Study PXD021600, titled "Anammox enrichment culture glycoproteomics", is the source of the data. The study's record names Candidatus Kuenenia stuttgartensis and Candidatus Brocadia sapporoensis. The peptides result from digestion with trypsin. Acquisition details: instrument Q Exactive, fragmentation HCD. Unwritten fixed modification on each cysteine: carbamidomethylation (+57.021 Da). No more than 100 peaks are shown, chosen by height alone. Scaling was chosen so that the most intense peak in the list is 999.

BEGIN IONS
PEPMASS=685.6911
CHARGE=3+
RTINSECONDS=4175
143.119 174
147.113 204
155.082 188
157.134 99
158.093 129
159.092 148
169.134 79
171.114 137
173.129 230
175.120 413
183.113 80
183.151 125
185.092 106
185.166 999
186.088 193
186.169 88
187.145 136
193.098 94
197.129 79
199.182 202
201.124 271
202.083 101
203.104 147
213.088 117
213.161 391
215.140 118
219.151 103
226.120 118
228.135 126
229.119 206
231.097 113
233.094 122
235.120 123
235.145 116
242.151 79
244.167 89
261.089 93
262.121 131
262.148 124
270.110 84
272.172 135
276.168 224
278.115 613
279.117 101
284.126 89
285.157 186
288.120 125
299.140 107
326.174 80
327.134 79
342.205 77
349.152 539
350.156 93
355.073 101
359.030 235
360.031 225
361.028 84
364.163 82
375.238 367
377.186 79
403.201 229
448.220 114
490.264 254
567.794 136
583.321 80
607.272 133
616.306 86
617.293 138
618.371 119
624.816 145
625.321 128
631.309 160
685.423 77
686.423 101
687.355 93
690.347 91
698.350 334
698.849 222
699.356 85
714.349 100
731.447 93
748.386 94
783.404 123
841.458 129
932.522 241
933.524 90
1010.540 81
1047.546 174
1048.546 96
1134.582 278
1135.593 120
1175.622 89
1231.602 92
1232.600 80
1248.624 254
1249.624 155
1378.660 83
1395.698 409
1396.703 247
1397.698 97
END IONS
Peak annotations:
- 175.120: y1
- 375.238: y3
- 731.447: y6
- 932.522: y8
- 1047.546: y9
- 1134.582: y10
- 567.794: y10++
- 1248.624: y11
- 624.816: y11++
- 1395.698: y12
- 698.350: y12++
- 213.161: b2
- 490.264: b4
- 783.404: b14++
- 158.093: y1-NH3
- 1231.602: y11-NH3
- 616.306: y11-NH3++
- 1378.660: y12-NH3
- 185.166: a2
- 285.157: internal-NAV
- 349.152: internal-YNA
- 377.186: internal-VYN
- 448.220: internal-VYNA
- 186.169: a2 M+1
- 350.156: internal-YNA M+1
- 625.321: y11++ M+1
- 698.849: y12++ M+1
- 699.356: y12++ M+2
- 933.524: y8 M+1
- 1048.546: y9 M+1
- 1135.593: y10 M+1
- 1232.600: y11-NH3 M+1
- 1249.624: y11 M+1
- 1396.703: y12 M+1
- 1397.698: y12 M+2
Possible sequences:
#1 IVYNAVFNSDSNLKDISR | 99%
Mass error: +4.0 ppm
Share of listed intensity explained: 46%
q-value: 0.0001
Protein: Putative fructose-biphosphate aldolase (fba, Q1PYR9)
Residues: 41-58